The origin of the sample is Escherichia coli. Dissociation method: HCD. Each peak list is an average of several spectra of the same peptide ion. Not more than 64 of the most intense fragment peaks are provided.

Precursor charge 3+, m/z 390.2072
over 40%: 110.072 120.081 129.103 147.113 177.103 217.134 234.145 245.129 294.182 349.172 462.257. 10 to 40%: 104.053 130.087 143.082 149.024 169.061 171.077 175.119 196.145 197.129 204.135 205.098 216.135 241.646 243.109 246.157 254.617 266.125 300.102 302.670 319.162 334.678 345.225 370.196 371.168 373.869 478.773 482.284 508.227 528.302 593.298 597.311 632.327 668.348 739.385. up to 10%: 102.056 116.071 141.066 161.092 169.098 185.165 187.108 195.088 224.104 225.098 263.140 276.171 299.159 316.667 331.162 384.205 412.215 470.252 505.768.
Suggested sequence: QLSTAADHVAR
P(correct): 99%
Chemical formula: C48H81N17O17
Intensity explained: 20%
Bond coverage: 7 of 10
Fragment ions: 175.119 y1; 246.157 y2; 345.225 y3; 482.284 y4; 241.646 y4++; 597.311 y5; 299.159 y5++; 668.348 y6; 334.678 y6++; 739.385 y7; 370.196 y7++; 412.215 b4-H2O; 384.205 parent-H2O+++; 110.072 Imm-H